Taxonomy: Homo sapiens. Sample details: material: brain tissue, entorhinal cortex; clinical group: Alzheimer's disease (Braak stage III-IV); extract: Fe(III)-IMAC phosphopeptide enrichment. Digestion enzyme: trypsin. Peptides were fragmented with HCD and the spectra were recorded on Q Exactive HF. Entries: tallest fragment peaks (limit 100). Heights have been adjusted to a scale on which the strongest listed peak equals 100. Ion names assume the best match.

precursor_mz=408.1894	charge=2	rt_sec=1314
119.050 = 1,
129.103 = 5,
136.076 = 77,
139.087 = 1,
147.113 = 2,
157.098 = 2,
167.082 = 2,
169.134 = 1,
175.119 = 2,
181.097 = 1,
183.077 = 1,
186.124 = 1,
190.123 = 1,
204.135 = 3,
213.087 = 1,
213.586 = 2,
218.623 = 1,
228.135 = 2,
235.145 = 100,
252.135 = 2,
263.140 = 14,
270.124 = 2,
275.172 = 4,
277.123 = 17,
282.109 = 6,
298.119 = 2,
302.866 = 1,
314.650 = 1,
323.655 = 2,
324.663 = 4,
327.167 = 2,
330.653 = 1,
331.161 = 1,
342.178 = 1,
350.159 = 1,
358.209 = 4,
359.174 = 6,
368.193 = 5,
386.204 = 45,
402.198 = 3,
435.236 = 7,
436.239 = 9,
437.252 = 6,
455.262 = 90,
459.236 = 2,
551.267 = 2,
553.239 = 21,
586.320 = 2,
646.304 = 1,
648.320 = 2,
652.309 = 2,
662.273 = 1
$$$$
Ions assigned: 147.113 -> y1, 204.135 -> y2, 275.172 -> y3, 553.239 -> y5, 277.123 -> y5 2+, 652.309 -> y6, 263.140 -> b2, 129.103 -> y1-H2O, 186.124 -> y2-H2O, 358.209 -> y4-H3PO4, 455.262 -> y5-H3PO4, 228.135 -> y5-H3PO4 2+, 342.178 -> b3-H2O, 235.145 -> a2, 136.076 -> Imm-Y
Proposed sequence: YVPT[Phospho]AGK
P(correct): 99%
Other contenders: none found
Monoisotopic mass: 814.3626 Da